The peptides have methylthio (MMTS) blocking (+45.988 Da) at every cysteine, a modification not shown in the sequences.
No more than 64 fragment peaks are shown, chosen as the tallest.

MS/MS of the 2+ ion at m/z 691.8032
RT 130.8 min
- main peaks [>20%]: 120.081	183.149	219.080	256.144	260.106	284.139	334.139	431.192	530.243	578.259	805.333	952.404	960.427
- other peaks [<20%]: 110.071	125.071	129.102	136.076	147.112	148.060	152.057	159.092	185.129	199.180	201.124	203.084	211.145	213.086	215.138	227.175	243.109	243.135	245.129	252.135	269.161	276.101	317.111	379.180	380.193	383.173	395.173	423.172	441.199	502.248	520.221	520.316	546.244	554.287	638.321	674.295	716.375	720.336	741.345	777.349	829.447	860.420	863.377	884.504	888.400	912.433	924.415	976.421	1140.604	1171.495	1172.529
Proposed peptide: M[Oxidation]AGFPPGMFPWE (firm)
Modified residues: oxidation on M1
Elemental formula: C66H87N13O16S2
Calculated mass: 1381.5835 Da
Precursor error: +6.0 ppm
Bonds covered: 9 of 11
Residues whose order the peaks leave open: M1-A2, P6-G7
Peak annotations:
120.081  Imm-F
148.060  y1
159.092  Imm-W
219.080  b2
252.135  int(PPG)
276.101  b3
334.139  y2
383.173  int(PPGM)
395.173  a4
423.172  b4
431.192  y3
520.221  b5
530.243  int(PPGMF)
578.259  y4
674.295  b7
805.333  b8
863.377  y7
924.415  a9
952.404  b9
960.427  y8

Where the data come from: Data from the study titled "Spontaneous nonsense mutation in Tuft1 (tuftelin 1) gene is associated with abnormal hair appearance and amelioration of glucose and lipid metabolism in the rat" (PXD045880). Sample: Rattus norvegicus. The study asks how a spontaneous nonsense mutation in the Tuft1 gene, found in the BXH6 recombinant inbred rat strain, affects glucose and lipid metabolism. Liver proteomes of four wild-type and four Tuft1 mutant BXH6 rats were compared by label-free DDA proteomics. Conditions of this sample: strain: BXH6 recombinant inbred; material: liver; genotype: Tuft1 nonsense mutant. Proteins were digested with trypsin. Acquisition details: instrument Orbitrap Exploris 480, fragmentation HCD.